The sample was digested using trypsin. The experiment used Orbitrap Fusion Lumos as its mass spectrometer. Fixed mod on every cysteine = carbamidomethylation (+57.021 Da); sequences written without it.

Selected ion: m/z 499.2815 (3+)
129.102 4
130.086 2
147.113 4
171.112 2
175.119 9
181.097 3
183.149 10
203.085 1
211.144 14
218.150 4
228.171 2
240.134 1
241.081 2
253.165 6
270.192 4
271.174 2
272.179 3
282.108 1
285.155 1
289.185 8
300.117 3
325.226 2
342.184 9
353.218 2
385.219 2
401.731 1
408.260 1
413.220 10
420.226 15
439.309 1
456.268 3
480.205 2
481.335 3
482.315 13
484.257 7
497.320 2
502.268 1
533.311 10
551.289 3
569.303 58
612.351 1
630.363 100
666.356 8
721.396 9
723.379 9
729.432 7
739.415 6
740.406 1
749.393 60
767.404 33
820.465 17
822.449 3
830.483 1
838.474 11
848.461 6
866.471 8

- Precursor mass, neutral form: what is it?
  The m/z less the proton mass (1.00728), all multiplied by 3, is 1494.823 Da.

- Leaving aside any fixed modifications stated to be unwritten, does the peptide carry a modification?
  The answer is no.

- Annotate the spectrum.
  147.113 = y1 +K | 218.150 = y2 +A | 289.185 = y3 +A | 420.226 = y4 +M | 533.311 = y5 +L | 630.363 = y6 +P | 729.432 = y7 +V | 830.483 = y8 +T | 270.192 = b2 +LR | 569.303 = b5 +PSD | 285.155 = b5^2 | 666.356 = b6 +P | 767.404 = b7 +T | 866.471 = b8 +V | 129.102 = y1-H2O | 130.086 = y1-NH3 | 271.174 = y3-H2O | 253.165 = b2-NH3 | 175.119 = b3-H2O^2 | 551.289 = b5-H2O | 749.393 = b7-H2O | 848.461 = b8-H2O | 838.474 = a8 | 183.149 = int(PL-CO) | 203.085 = int(MA) | 211.144 = int(PL) | 282.108 = int(PSD-H2O) | 300.117 = int(PSD) | 342.184 = int(PLM) | 413.220 = int(PLMA) | 484.257 = int(PLMAA)

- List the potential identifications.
  LRPSDPTVPLMAAK, probability 99%

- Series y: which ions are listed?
  y1, y2, y3, y4, y5, y6, y7 and y8.